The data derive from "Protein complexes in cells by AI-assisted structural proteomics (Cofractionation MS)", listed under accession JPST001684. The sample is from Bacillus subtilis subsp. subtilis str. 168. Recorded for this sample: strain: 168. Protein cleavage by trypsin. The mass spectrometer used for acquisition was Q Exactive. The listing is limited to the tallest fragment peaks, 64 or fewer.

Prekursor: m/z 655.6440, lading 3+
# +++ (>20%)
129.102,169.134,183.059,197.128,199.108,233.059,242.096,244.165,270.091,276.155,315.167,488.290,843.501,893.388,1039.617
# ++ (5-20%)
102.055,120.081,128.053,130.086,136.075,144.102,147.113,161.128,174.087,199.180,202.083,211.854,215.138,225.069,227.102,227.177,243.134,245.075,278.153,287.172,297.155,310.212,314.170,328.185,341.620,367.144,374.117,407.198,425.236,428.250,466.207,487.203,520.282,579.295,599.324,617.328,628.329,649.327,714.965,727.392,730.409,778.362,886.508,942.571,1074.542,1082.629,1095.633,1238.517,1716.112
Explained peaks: no ion series assigned
Likeliest peptide: none found
Precursor neutral mass: 1963.910 Da